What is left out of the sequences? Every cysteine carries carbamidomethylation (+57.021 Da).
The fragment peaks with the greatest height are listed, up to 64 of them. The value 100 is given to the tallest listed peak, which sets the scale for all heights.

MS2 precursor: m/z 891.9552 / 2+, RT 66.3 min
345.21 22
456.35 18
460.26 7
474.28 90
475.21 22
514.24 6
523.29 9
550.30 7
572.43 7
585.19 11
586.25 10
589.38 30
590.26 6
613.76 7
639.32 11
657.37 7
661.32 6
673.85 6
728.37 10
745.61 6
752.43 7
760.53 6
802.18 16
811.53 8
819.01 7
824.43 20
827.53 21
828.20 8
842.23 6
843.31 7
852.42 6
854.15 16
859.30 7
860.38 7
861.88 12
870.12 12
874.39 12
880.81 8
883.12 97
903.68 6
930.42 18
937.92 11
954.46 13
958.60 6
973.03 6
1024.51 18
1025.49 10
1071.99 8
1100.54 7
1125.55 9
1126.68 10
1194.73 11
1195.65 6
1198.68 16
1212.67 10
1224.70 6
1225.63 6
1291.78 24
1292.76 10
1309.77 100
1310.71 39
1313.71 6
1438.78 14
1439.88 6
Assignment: EALRDFLTTFN(+0.98)EIGR (confidence 75%); another sequence or form (confidence 25%)
Fragment matches: 345.21 (y3), 474.28 (y4), 589.38 (y5), 1198.68 (y10), 1313.71 (y11), 657.37 (y11^2), 585.19 (b5), 1194.73 (b10), 1309.77 (b11), 1438.78 (b12), 456.35 (y4-H2O), 572.43 (y5-NH3), 1291.78 (b11-H2O), 827.53 (b7-H2O or y14^2), 883.12 (precursor-H2O^2), 475.21 (y4 isotope), 590.26 (y5 isotope), 1195.65 (b10 isotope), 1310.71 (b11 isotope), 1439.88 (b12 isotope)

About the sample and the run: Material from Cutibacterium granulosum DSM 20700 was analysed. Peptides were generated by digestion with trypsin. Acquisition: CID on Orbitrap Fusion Lumos. Expect fragment mass errors of up to 0.5 m/z.